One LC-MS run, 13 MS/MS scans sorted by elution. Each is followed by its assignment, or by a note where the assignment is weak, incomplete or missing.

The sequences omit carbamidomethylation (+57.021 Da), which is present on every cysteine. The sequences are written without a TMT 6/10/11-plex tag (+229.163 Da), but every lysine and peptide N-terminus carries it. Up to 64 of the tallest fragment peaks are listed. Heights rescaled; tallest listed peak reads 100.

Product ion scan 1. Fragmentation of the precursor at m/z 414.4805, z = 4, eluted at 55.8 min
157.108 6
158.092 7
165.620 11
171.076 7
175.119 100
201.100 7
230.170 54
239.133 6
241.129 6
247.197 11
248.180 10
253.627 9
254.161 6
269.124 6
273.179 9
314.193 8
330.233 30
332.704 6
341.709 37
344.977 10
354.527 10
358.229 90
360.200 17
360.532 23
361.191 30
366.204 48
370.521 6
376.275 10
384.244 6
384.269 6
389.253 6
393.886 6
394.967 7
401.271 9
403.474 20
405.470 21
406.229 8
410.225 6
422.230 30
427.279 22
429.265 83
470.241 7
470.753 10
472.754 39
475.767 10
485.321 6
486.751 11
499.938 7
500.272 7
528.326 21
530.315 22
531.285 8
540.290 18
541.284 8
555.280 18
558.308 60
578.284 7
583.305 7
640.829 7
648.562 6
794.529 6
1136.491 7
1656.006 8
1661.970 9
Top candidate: QAEEREHTLRR selected as M+1
How sure: 99%
Monoisotopic mass: 1652.8910 Da
Cleavages seen: 7 of 10
Residues the ladder does not order: E4-R5, T8-R10
Ion assignments: 175.119: y1 | 273.179: y4^2+ | 341.709: y5^2+ | 406.229: y6^2+ | 366.204: y8^3+ | 358.229: b1 | 429.265: b2 | 558.308: b3 | 422.230: b5^2+ | 486.751: b6^2+ | 555.280: b7^2+ | 370.521: b7^3+ | 157.108: y1-H2O | 158.092: y1-NH3 | 314.193: y2-NH3 | 427.279: y3-NH3 | 528.326: y4-NH3 | 332.704: y5-H2O^2+ | 475.767: y7-NH3^2+ | 541.284: b3-NH3 | 330.233: a1 | 401.271: a2 | 530.315: a3 | 230.170: intact tag

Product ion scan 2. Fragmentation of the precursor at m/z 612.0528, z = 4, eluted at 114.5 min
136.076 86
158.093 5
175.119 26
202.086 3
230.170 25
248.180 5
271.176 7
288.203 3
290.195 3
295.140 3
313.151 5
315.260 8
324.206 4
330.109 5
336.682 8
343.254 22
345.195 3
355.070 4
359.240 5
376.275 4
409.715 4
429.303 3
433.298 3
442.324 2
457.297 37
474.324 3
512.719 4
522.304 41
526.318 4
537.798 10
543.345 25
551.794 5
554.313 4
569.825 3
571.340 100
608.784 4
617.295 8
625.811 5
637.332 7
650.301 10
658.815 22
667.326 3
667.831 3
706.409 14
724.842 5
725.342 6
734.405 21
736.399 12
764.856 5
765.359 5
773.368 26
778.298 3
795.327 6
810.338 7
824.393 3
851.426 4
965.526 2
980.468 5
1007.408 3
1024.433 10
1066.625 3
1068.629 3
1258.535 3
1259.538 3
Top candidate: INNYTPDM[+15.9949]NREDVDYAIR selected as M+1
How sure: 80%
Alternative assignments: INNYTP[+15.9949]DMNREDVDYAIR selected as M+1 - 10%
The peaks do not settle the modification site.
Ion assignments under the best match: 175.119: y1 | 288.203: y2 | 359.240: y3 | 522.304: y4 | 637.332: y5 | 736.399: y6 | 851.426: y7 | 980.468: y8 | 625.811: y10^2+ | 343.254: b1 | 457.297: b2 | 571.340: b3 | 734.405: b4 | 158.093: y1-NH3 | 271.176: y2-NH3 | 617.295: y10-NH3^2+ | 554.313: b3-NH3 | 315.260: a1 | 429.303: a2 | 543.345: a3 | 706.409: a4 | 136.076: imm Y | 230.170: intact tag

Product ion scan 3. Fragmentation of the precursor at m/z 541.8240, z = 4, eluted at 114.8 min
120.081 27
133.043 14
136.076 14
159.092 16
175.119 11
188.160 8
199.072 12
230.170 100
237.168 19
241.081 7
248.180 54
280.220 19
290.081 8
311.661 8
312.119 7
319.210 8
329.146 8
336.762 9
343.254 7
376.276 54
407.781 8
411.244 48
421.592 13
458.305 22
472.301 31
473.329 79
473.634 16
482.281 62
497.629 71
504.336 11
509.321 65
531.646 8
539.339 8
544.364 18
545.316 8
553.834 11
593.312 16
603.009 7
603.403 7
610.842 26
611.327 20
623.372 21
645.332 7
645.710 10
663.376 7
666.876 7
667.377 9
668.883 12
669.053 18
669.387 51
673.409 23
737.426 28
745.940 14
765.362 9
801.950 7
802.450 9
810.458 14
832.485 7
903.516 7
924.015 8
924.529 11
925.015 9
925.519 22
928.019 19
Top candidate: KLNEYRLDEAPK selected as M+1
How sure: 99%
Monoisotopic mass: 2162.2668 Da
Cleavages seen: 8 of 11
Residues the ladder does not order: K1-N3, L7-D8
Ion assignments: 376.276: y1 | 473.329: y2 | 237.168: y2^2+ | 544.364: y3 | 673.409: y4 | 610.842: y8^2+ | 407.781: b3^2+ | 472.301: b4^2+ | 553.834: b5^2+ | 421.592: b6^3+ | 745.940: b8^2+ | 497.629: b8^3+ | 810.458: b9^2+ | 545.316: b5-NH3^2+ | 623.372: b6-NH3^2+ | 737.426: b8-NH3^2+ | 801.950: b9-NH3^2+ | 136.076: imm Y | 230.170: intact tag | 802.450: b9-NH3^2+ iso1

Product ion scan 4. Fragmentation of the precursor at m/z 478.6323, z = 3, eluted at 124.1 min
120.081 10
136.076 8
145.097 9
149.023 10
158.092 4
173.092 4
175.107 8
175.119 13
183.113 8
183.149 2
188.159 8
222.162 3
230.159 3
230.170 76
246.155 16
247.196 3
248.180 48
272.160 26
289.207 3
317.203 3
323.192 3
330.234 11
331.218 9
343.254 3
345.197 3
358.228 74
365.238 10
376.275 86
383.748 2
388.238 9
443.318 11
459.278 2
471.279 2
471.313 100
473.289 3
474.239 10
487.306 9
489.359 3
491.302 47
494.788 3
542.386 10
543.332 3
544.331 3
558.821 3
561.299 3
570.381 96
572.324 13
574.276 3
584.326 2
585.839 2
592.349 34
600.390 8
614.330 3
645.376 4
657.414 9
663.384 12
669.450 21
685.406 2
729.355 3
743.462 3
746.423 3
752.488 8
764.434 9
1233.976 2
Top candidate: QLVVTATDK selected as M+1
How sure: 99%
Monoisotopic mass: 1431.8703 Da
Cleavages seen: 8 of 8
Residues the ladder does not order: none
Ion assignments: 376.275: y1 | 491.302: y2 | 246.155: y2^2+ | 592.349: y3 | 663.384: y4 | 764.434: y5 | 358.228: b1 | 471.313: b2 | 570.381: b3 | 669.450: b4 | 473.289: y2-H2O | 645.376: y4-H2O | 323.192: y4-H2O^2+ | 746.423: y5-H2O | 752.488: b5-H2O | 330.234: a1 | 443.318: a2 | 542.386: a3 | 145.097: int. TA-CO | 173.092: int. TA | 272.160: int. VTA | 230.170: intact tag

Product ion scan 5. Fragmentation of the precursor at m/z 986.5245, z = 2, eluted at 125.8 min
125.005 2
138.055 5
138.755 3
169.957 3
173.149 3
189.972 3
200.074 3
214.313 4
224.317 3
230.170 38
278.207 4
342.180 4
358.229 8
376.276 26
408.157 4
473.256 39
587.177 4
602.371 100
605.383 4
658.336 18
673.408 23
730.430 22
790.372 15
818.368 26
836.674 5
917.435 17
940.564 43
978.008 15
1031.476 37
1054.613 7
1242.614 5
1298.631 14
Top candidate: QDANCVNPLGAPEK selected as M+1
How sure: 99%
Monoisotopic mass: 1970.0297 Da
Cleavages seen: 10 of 13
Residues the ladder does not order: A3-N4, P8-L9, P12-E13
Ion assignments: 376.276: y1 | 602.371: y3 | 673.408: y4 | 730.430: y5 | 940.564: y7 | 1054.613: y8 | 358.229: b1 | 473.256: b2 | 658.336: b4 | 818.368: b5 | 917.435: b6 | 1031.476: b7 | 1298.631: b10 | 790.372: a5 | 230.170: intact tag

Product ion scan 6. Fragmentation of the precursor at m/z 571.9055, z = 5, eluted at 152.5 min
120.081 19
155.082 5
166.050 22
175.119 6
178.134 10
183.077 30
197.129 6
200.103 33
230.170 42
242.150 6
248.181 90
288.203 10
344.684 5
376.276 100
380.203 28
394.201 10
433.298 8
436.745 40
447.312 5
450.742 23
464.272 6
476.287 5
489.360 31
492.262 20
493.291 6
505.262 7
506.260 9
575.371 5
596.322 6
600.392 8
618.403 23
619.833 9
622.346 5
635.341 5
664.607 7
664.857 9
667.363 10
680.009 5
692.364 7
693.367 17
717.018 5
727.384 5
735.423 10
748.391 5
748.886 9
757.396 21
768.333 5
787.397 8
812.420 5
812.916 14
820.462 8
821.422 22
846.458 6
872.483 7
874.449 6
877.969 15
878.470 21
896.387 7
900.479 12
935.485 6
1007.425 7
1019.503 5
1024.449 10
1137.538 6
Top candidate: AQLADSFHLQQFFRDSDELK selected as M+2
How sure: 99%
Monoisotopic mass: 2852.4863 Da
Cleavages seen: 10 of 19
Residues the ladder does not order: A1-H8, F13-R14, S16-D17
Ion assignments: 376.276: y1 | 489.360: y2 | 618.403: y3 | 820.462: y5 | 935.485: y6 | 619.833: y8^2+ | 693.367: y9^2+ | 757.396: y10^2+ | 505.262: y10^3+ | 821.422: y11^2+ | 877.969: y12^2+ | 600.392: y3-H2O | 748.391: y10-H2O^2+ | 748.886: y10-NH3^2+ | 812.420: y11-H2O^2+ | 812.916: y11-NH3^2+ | 120.081: imm F | 230.170: intact tag | 878.470: y12^2+ iso1

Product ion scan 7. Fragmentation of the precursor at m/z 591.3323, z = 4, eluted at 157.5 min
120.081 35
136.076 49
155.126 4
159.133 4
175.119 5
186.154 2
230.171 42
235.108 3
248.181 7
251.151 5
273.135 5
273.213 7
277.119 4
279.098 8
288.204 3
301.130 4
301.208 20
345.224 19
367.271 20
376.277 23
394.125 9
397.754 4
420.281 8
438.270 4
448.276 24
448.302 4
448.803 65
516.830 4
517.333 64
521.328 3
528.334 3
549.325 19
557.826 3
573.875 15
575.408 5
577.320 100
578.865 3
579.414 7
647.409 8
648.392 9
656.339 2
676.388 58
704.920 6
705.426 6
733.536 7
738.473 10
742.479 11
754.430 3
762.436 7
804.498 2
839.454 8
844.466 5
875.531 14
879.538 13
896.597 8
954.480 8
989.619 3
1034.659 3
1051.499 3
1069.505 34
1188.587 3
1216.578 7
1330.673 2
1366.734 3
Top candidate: AFEVYDDFLHYKK
How sure: 99%
Monoisotopic mass: 2361.2978 Da
Cleavages seen: 12 of 12
Residues the ladder does not order: none
Ion assignments: 376.277: y1 | 733.536: y2 | 367.271: y2^2+ | 896.597: y3 | 448.803: y3^2+ | 517.333: y4^2+ | 345.224: y4^3+ | 573.875: y5^2+ | 647.409: y6^2+ | 704.920: y7^2+ | 762.436: y8^2+ | 301.208: b1 | 448.276: b2 | 577.320: b3 | 676.388: b4 | 839.454: b5 | 954.480: b6 | 1069.505: b7 | 1216.578: b8 | 1051.499: b7-H2O | 273.213: a1 | 420.281: a2 | 549.325: a3 | 648.392: a4 | 1188.587: a8 | 251.151: int. LH | 273.135: int. HY-CO | 277.119: int. FE | 279.098: int. YD | 301.130: int. HY | 394.125: int. YDD | 521.328: int. YK | 120.081: imm F | 136.076: imm Y | 230.171: intact tag | 705.426: y7^2+ iso1

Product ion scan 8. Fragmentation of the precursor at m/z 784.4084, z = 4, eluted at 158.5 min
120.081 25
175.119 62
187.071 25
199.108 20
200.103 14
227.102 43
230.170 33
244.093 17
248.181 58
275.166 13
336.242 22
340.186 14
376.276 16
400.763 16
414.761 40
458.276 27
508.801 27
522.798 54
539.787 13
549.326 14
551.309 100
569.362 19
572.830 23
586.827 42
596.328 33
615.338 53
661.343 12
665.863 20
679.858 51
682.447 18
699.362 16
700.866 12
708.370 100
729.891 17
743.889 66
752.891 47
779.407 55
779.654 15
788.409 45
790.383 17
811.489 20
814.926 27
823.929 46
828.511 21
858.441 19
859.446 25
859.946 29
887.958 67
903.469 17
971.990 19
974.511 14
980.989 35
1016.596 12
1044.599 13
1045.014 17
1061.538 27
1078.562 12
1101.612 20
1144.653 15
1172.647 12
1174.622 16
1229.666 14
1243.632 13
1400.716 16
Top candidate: RLSLESEGAGEGAAASPELSALEEAFRR selected as M+2
How sure: 99%
Monoisotopic mass: 3131.6050 Da
Cleavages seen: 16 of 27
Residues the ladder does not order: R1-E5, P17-E18, S20-E24, A25-R27
Ion assignments: 175.119: y1 | 549.326: y4 | 275.166: y4^2+ | 1078.562: y9 | 539.787: y9^2+ | 596.328: y10^2+ | 752.891: y13^2+ | 788.409: y14^2+ | 823.929: y15^2+ | 859.446: y16^2+ | 887.958: y17^2+ | 980.989: y19^2+ | 1045.014: y21^2+ | 828.511: b5 | 414.761: b5^2+ | 458.276: b6^2+ | 522.798: b7^2+ | 1101.612: b8 | 551.309: b8^2+ | 1172.647: b9 | 586.827: b9^2+ | 1229.666: b10 | 615.338: b10^2+ | 679.858: b11^2+ | 708.370: b12^2+ | 743.889: b13^2+ | 779.407: b14^2+ | 814.926: b15^2+ | 858.441: b16^2+ | 661.343: y5-NH3 | 790.383: y6-NH3 | 903.469: y7-NH3 | 974.511: y8-NH3 | 1061.538: y9-NH3 | 1174.622: y10-NH3 | 1400.716: y12-NH3 | 700.866: y12-NH3^2+ | 971.990: y19-H2O^2+ | 569.362: b3-NH3 | 682.447: b4-NH3 | 811.489: b5-NH3 | 699.362: b12-H2O^2+ | 1144.653: a9 | 779.654: p-NH3^4+ | 187.071: int. EG | 199.108: int. PE-CO | 200.103: int. GAA | 227.102: int. PE | 244.093: int. GEG | 340.186: int. PEL | 120.081: imm F | 230.170: intact tag | 859.946: y16^2+ iso1

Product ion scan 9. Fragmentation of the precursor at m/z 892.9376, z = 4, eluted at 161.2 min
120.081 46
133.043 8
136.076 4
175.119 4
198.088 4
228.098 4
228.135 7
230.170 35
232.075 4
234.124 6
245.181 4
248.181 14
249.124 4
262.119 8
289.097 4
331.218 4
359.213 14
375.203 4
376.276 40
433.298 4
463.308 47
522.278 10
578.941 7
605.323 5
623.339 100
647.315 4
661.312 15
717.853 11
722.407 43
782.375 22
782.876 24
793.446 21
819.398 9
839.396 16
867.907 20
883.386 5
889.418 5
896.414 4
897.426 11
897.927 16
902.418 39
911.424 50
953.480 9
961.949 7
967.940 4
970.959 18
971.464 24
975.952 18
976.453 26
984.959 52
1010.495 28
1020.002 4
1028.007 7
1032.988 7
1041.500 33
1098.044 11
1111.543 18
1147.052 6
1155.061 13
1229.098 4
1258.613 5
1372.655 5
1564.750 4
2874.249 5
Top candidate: EYPNRGNTCLENGSFLLNFTGCAVCSK selected as M+2
How sure: 99%
Monoisotopic mass: 3565.7158 Da
Cleavages seen: 20 of 26
Residues the ladder does not order: P3-C9
Ion assignments: 376.276: y1 | 463.308: y2 | 623.339: y3 | 722.407: y4 | 793.446: y5 | 953.480: y6 | 1010.495: y7 | 1111.543: y8 | 1258.613: y9 | 1372.655: y10 | 359.213: b1 | 522.278: b2 | 661.312: b9^2+ | 717.853: b10^2+ | 782.375: b11^2+ | 839.396: b12^2+ | 867.907: b13^2+ | 911.424: b14^2+ | 984.959: b15^2+ | 1041.500: b16^2+ | 1098.044: b17^2+ | 1155.061: b18^2+ | 605.323: y3-H2O | 902.418: b14-H2O^2+ | 975.952: b15-H2O^2+ | 976.453: b15-NH3^2+ | 1032.988: b16-NH3^2+ | 331.218: a1 | 228.135: int. LN | 232.075: int. CA | 234.124: int. NF-CO | 249.124: int. FT | 262.119: int. NF | 289.097: int. GCA | 375.203: int. LNF | 120.081: imm F | 133.043: imm C(cam) | 136.076: imm Y | 230.170: intact tag | 782.876: b11^2+ iso1

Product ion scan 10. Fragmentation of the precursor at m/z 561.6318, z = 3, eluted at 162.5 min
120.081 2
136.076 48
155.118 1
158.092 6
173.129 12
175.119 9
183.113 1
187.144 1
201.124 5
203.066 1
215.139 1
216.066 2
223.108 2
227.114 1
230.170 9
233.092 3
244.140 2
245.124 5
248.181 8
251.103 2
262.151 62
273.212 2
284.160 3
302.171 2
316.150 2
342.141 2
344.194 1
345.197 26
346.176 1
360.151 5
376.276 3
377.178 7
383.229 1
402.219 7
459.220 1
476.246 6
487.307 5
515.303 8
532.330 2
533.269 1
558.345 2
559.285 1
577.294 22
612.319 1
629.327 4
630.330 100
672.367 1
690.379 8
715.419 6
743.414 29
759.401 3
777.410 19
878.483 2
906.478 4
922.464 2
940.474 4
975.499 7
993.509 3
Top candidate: N[+0.9840]GIDIYSLTVDSR
How sure: 99%
Monoisotopic mass: 1681.8726 Da
Cleavages seen: 12 of 12
Residues the ladder does not order: none
Ion assignments: 175.119: y1 | 262.151: y2 | 377.178: y3 | 476.246: y4 | 577.294: y5 | 690.379: y6 | 777.410: y7 | 940.474: y8 | 345.197: b1 | 402.219: b2 | 515.303: b3 | 630.330: b4 | 743.414: b5 | 906.478: b6 | 993.509: b7 | 158.092: y1-NH3 | 244.140: y2-H2O | 245.124: y2-NH3 | 360.151: y3-NH3 | 459.220: y4-NH3 | 559.285: y5-H2O | 672.367: y6-H2O | 759.401: y7-H2O | 922.464: y8-H2O | 612.319: b4-H2O | 975.499: b7-H2O | 487.307: a3 | 715.419: a5 | 878.483: a6 | 173.129: int. SL-CO | 183.113: int. SL-H2O | 187.144: int. LT-CO | 201.124: int. SL | 203.066: int. DS | 215.139: int. LT | 223.108: int. YS-CO | 233.092: int. YS-H2O | 251.103: int. YS | 284.160: int. SLT-H2O | 302.171: int. SLT | 316.150: int. TVD | 136.076: imm Y | 230.170: intact tag

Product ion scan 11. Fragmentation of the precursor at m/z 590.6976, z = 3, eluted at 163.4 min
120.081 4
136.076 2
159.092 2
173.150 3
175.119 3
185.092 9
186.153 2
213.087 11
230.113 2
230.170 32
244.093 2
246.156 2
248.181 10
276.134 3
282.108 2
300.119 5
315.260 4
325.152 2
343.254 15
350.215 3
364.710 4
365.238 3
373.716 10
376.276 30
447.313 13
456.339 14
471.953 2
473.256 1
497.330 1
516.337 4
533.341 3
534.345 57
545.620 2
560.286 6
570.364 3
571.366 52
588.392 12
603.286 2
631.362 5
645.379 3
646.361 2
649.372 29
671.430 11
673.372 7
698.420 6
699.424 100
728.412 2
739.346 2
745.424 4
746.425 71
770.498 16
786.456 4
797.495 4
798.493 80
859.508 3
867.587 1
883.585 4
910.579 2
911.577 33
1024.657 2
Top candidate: LIDQVLIPDSAK
How sure: 99%
Monoisotopic mass: 1769.0704 Da
Cleavages seen: 11 of 11
Residues the ladder does not order: none
Ion assignments: 376.276: y1 | 447.313: y2 | 534.345: y3 | 649.372: y4 | 746.425: y5 | 373.716: y5^2+ | 859.508: y6 | 343.254: b1 | 456.339: b2 | 571.366: b3 | 699.424: b4 | 798.493: b5 | 911.577: b6 | 1024.657: b7 | 516.337: y3-H2O | 631.362: y4-H2O | 728.412: y5-H2O | 364.710: y5-H2O^2+ | 315.260: a1 | 671.430: a4 | 770.498: a5 | 883.585: a6 | 185.092: int. PD-CO | 213.087: int. PD | 244.093: int. DQ | 282.108: int. PDS-H2O | 300.119: int. PDS | 230.170: intact tag

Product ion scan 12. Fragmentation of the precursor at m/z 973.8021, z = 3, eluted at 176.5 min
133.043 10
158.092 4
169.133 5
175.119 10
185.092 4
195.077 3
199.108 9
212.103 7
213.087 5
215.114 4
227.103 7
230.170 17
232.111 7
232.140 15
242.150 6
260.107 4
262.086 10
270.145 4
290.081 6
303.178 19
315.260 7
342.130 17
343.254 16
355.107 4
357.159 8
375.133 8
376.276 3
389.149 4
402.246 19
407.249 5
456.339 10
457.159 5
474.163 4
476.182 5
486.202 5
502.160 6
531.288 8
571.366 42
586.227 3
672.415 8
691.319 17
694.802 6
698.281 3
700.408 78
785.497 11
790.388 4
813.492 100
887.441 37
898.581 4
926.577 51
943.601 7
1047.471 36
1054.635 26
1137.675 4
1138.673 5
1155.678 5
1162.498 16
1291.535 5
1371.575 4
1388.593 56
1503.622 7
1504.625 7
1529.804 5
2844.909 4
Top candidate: ILDELLQTCVDPEDCPVCEVAGR selected as M+2
How sure: 99%
Monoisotopic mass: 2916.3870 Da
Cleavages seen: 21 of 22
Residues the ladder does not order: C9-V10
Ion assignments: 175.119: y1 | 232.140: y2 | 303.178: y3 | 402.246: y4 | 531.288: y5 | 691.319: y6 | 790.388: y7 | 887.441: y8 | 1047.471: y9 | 1162.498: y10 | 1291.535: y11 | 1388.593: y12 | 694.802: y12^2+ | 1503.622: y13 | 343.254: b1 | 456.339: b2 | 571.366: b3 | 700.408: b4 | 813.492: b5 | 926.577: b6 | 1054.635: b7 | 1155.678: b8 | 1529.804: b11 | 158.092: y1-NH3 | 215.114: y2-NH3 | 1371.575: y12-NH3 | 1137.675: b8-H2O | 315.260: a1 | 672.415: a4 | 785.497: a5 | 898.581: a6 | 185.092: int. DP-CO | 199.108: int. PE-CO | 213.087: int. DP | 227.103: int. PE | 232.111: int. CV-CO | 242.150: int. LQ | 260.107: int. CV | 262.086: int. TC | 290.081: int. CE | 342.130: int. DPE | 357.159: int. CPV | 375.133: int. CVD | 389.149: int. VCE | 457.159: int. DPED | 476.182: int. TCVD | 486.202: int. PVCE | 502.160: int. PEDC | 698.281: int. PEDCPV | 133.043: imm C(cam) | 230.170: intact tag | 1138.673: b8-H2O iso1 | 1504.625: y13 iso1

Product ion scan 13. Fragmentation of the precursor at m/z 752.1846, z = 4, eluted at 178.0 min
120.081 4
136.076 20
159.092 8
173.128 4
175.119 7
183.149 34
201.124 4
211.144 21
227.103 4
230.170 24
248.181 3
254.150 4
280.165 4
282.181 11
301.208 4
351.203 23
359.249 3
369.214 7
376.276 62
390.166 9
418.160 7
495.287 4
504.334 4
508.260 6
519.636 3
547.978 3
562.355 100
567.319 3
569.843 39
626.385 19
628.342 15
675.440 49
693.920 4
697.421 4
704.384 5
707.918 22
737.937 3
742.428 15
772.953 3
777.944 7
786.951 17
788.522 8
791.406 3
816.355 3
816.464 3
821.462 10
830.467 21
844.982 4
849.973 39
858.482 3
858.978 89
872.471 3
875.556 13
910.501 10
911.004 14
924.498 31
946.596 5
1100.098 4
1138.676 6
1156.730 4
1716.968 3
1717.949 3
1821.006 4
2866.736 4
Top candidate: AASVRPVLDIYSASGMPLASLLWK selected as M+2
How sure: 99%
Monoisotopic mass: 3002.7033 Da
Cleavages seen: 14 of 23
Residues the ladder does not order: A2-D9, S12-A13, P17-L18
Ion assignments: 376.276: y1 | 562.355: y2 | 675.440: y3 | 788.522: y4 | 875.556: y5 | 946.596: y6 | 1156.730: y8 | 301.208: b1 | 1138.676: b9 | 569.843: b9^2+ | 626.385: b10^2+ | 707.918: b11^2+ | 786.951: b13^2+ | 830.467: b14^2+ | 858.978: b15^2+ | 924.498: b16^2+ | 359.249: y1-NH3 | 697.421: b5-NH3 | 742.428: b12-H2O^2+ | 777.944: b13-H2O^2+ | 821.462: b14-H2O^2+ | 849.973: b15-H2O^2+ | 1100.098: b20-NH3^2+ | 173.128: int. SL-CO | 183.149: int. PL-CO | 201.124: int. SL | 211.144: int. PL | 282.181: int. PLA | 369.214: int. PLAS | 136.076: imm Y | 159.092: imm W | 230.170: intact tag

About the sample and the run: Taxon: Homo sapiens. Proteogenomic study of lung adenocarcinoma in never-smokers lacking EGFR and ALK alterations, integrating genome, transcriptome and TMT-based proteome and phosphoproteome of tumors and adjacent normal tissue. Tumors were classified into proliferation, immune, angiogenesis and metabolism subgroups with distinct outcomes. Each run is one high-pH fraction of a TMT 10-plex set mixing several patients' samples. Sample conditions: material: lung tissue; clinical group: never-smoker lung adenocarcinoma without EGFR or ALK alteration; extract: tryptic peptides, high-pH reversed-phase fraction, global proteome; fraction: 7. Enzymatic digestion was performed using trypsin. Measured on Q Exactive (HCD).